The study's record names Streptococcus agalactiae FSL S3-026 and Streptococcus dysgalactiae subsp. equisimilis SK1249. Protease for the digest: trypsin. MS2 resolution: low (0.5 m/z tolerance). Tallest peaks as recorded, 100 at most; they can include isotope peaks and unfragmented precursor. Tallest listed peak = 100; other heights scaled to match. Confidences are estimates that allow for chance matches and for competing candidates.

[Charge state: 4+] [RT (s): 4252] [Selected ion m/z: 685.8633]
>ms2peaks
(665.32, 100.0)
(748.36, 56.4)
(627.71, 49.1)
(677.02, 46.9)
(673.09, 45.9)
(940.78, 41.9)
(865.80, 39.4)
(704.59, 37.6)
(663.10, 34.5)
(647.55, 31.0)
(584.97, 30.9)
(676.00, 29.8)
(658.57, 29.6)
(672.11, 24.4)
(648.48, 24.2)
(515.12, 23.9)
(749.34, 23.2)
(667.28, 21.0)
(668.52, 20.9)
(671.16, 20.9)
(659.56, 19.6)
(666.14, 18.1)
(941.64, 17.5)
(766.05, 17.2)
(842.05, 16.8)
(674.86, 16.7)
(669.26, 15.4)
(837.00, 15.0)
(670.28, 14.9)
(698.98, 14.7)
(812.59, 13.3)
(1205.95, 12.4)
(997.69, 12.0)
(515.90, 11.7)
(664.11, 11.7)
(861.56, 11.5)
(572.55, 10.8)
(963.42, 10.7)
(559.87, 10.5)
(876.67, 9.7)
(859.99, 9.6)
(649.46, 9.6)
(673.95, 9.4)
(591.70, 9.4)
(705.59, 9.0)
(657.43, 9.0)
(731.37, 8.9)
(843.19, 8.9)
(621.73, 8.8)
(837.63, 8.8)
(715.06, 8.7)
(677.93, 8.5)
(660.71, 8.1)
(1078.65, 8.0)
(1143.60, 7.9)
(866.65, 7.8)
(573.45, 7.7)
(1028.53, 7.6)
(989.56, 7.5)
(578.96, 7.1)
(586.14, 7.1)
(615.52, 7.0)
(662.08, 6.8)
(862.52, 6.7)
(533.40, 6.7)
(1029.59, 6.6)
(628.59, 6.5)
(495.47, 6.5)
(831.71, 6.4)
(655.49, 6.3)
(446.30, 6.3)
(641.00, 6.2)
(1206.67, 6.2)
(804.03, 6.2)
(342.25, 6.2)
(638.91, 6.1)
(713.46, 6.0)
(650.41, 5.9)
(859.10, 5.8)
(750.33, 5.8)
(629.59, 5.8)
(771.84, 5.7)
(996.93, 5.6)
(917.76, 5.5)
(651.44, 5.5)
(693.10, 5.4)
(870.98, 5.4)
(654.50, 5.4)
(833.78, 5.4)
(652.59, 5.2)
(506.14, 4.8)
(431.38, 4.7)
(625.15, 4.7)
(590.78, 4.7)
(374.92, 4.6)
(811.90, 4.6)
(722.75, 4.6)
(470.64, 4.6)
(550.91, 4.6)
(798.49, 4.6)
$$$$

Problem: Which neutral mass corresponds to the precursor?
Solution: In daltons, 2739.424, from (m/z − 1.00728) × 4.

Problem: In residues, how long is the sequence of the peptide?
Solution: 24 residues.

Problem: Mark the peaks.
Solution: y4+ 446.30, y5+ 533.40, y10++ 559.87, y6+ 647.55, y12++ 667.28, b6-H2O+ 669.26, b12++ 704.59, y7-NH3+ 731.37, y7+ 748.36, y7+ isotope 749.34, b14++ 811.90, y8+ 861.56, y8+ isotope 862.52, b15++ or y23+++ 876.67, b16++ 940.78, y9+ 989.56, b21++ 1205.95, y21++ 1206.67

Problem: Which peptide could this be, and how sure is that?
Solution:
1) LTNTQEHILMLLSQEQLTNSDLAK 99%

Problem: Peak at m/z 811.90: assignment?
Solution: The ion b14++ gives the peak at m/z 811.90; it corresponds to the first 14 residues (LTNTQEHILMLLSQ), charge 2+.